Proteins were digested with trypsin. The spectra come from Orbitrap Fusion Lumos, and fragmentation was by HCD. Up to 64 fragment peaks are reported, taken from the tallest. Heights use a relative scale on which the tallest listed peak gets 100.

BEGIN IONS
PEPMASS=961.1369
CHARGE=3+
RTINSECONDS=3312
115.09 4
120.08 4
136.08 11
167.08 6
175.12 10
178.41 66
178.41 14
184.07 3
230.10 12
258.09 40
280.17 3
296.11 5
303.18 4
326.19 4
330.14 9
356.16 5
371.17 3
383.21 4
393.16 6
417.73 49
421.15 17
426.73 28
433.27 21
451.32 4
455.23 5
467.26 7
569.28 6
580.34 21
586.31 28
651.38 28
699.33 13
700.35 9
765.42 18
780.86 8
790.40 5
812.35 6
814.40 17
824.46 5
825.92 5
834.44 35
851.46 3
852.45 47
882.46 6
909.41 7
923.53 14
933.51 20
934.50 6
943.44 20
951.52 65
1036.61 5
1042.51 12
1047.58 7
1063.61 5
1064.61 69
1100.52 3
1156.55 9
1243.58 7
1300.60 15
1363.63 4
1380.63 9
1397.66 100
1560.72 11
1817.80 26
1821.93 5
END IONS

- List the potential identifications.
  (+304.21)-QFANSVLPC(+57.02)YPGSNVENNPWQR
Match confidence: 0.99
Close rivals: none

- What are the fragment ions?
  y1 at 175.12, y2 at 303.18, y4 at 586.31, y5 at 700.35, y6 at 814.40, y7 at 943.44, y8 at 1042.51, y9 at 1156.55, y10 at 1243.58, y11 at 1300.60, y12 at 1397.66, y12++ at 699.33, y13 at 1560.72, y13++ at 780.86, y15 at 1817.80, y15++ at 909.41, b1 at 433.27, b2 at 580.34, b3 at 651.38, b4 at 765.42, b5 at 852.45, b6 at 951.52, b7 at 1064.61, y4-NH3 at 569.28, y12-NH3 at 1380.63, b5-H2O at 834.44, b6-H2O at 933.51, b6-NH3 at 934.50, b7-NH3 at 1047.58, a5 at 824.46, a6 at 923.53, a7 at 1036.61, internal PC(+57.02)-CO at 230.10, internal PC(+57.02) at 258.09, internal PGSN at 356.16, internal LPC(+57.02) at 371.17, internal PC(+57.02)Y at 421.15, internal PGSNV at 455.23, Imm-F at 120.08, Imm-Y at 136.08

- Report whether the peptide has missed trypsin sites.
  The peptide contains none.

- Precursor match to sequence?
  Computed m/z 961.1385, giving -1.7 ppm error.

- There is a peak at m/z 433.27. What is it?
  The ion b1 gives the peak at m/z 433.27; it corresponds to the first residue (Q), charge 1+.

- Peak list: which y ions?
  y1, y2, y4, y5, y6, y7, y8, y9, y10, y11, y12, y13 and y15.